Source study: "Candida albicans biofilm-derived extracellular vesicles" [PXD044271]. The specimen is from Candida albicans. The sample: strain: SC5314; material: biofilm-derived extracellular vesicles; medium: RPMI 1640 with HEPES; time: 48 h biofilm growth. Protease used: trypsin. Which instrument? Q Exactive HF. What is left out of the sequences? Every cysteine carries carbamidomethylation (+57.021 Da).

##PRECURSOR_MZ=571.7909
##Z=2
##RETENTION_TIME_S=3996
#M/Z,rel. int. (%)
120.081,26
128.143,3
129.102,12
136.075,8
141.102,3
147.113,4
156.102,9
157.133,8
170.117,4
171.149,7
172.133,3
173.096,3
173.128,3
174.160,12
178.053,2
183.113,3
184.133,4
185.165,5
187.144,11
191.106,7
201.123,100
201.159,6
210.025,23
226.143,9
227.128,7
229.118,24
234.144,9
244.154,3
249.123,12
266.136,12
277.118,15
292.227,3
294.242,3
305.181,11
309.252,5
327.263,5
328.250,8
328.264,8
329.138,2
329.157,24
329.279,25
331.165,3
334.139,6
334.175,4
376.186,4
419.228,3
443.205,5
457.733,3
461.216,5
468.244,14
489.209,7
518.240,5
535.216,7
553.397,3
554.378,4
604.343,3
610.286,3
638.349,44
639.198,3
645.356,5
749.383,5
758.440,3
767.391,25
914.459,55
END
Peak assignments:
* 147.11 = y1
* 234.14 = y2
* 305.18 = y3
* 468.24 = y4
* 638.35 = y6
* 767.39 = y7
* 914.46 = y8
* 457.73 = y8(2+)
* 229.12 = b2
* 376.19 = b3
* 129.10 = y1-H2O
* 749.38 = y7-H2O
* 201.12 = a2
* 249.12 = FE-CO internal
* 277.12 = FE internal
* 334.14 = FEG internal
* 334.18 = GLY internal
* 120.08 = F immonium
* 136.08 = Y immonium
Best match: DIFEGLYASK
Confidence: 99%
PTMs: none
Matched intensity: 57%
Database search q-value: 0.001
Protein match: Isocitrate dehydrogenase [NADP] (IDP2, A0A1D8PS79)
Organism: Candida albicans
Precursor neutral mass: 1141.567 Da
Order not fixed by the main ion series: D1-I2, G5-L6